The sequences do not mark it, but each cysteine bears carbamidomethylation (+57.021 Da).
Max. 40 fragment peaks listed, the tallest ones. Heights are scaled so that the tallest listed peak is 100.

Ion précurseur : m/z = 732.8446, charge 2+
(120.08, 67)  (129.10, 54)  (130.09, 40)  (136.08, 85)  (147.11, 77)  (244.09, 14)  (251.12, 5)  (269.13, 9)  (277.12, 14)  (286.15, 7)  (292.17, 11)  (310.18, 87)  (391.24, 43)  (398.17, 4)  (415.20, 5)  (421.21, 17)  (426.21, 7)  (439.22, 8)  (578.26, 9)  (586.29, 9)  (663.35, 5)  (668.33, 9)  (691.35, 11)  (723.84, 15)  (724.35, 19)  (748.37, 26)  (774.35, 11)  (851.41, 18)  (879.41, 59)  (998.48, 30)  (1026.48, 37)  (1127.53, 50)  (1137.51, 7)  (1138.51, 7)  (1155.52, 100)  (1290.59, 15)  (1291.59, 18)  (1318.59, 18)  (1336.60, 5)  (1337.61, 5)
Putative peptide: EREYLGMFEYK (99%)
Monoisotopic mass: 1463.6755 Da
Bond coverage: 10 of 10
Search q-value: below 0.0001
Species: Trichoplusia ni
Precursor neutral mass: 1463.675 Da
Order taken from the database: none
Ions assigned:
(120.08, 67)(imm(F))  (129.10, 54)(y1-H2O)  (130.09, 40)(y1-NH3)  (136.08, 85)(imm(Y))  (147.11, 77)(y1)  (244.09, 14)(unassigned)  (251.12, 5)(unassigned)  (269.13, 9)(b2-NH3)  (277.12, 14)(internal FE)  (286.15, 7)(b2)  (292.17, 11)(y2-H2O)  (310.18, 87)(y2)  (391.24, 43)(unassigned)  (398.17, 4)(b3-NH3)  (415.20, 5)(b3)  (421.21, 17)(y3-H2O)  (426.21, 7)(unassigned)  (439.22, 8)(y3)  (578.26, 9)(b4)  (586.29, 9)(y4)  (663.35, 5)(a5)  (668.33, 9)(y10++)  (691.35, 11)(b5)  (723.84, 15)(precursor-H2O++)  (724.35, 19)(precursor-H2O++ M+1)  (748.37, 26)(b6)  (774.35, 11)(y6)  (851.41, 18)(a7)  (879.41, 59)(b7)  (998.48, 30)(a8)  (1026.48, 37)(b8)  (1127.53, 50)(a9)  (1137.51, 7)(b9-H2O)  (1138.51, 7)(b9-H2O M+1)  (1155.52, 100)(b9)  (1290.59, 15)(a10)  (1291.59, 18)(a10 M+1)  (1318.59, 18)(b10)  (1336.60, 5)(unassigned)  (1337.61, 5)(unassigned)

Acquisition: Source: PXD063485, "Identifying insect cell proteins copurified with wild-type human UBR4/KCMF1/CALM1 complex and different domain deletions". The material is from Trichoplusia ni. Complexes overexpressed in High Five cells, purified by HisTrap and size-exclusion chromatography; in-solution urea denaturation, DTT/IAA, digestion with trypsin, LysC or AspN (semi-specific N-terminal search); Orbitrap Exploris 480. Experimental condition: strain: High Five cells; material: purified recombinant human UBR4/KCMF1/CALM1 complex with copurified insect proteins; extract: HisTrap affinity and size-exclusion purification. Protease used: trypsin. Fragment spectra were generated by HCD and measured on Orbitrap Exploris 480.